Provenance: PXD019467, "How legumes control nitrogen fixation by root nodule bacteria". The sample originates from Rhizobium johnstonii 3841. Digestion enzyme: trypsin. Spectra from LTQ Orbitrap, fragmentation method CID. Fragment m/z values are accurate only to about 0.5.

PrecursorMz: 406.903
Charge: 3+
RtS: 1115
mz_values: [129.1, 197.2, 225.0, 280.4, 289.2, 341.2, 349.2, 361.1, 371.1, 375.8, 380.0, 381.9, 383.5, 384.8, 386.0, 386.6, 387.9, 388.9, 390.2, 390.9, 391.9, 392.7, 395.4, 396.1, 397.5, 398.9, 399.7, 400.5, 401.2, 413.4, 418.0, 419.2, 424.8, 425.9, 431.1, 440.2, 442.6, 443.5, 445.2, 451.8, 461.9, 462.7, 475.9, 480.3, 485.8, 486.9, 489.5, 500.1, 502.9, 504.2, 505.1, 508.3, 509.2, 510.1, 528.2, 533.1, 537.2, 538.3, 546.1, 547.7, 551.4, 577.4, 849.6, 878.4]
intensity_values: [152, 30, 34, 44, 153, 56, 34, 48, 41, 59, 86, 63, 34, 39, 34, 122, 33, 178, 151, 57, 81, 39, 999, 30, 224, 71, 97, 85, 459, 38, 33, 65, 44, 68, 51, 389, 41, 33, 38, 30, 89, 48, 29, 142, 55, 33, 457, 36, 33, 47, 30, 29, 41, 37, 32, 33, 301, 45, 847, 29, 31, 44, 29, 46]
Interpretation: KLVTAEHVHGK (confidence 99%)
Intensity explained: 48%
Bonds covered: 7 of 10
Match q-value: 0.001
Protein's organism: Rhizobium johnstonii
Observed mass: 1217.687 Da
Order not shown by the fragments: V3-T4, A5-E6, V8-H9
Identified fragments: {"546.1": "y10++", "401.2": "precursor-H2O+++", "489.5": "y9++", "440.2": "y4+", "537.2": "b10++", "388.9": "y7++", "289.2": "y5++", "129.1": "y1-H2O+", "390.2": "b7++", "480.3": "y9-H2O++", "577.4": "y5+", "508.3": "b9++"}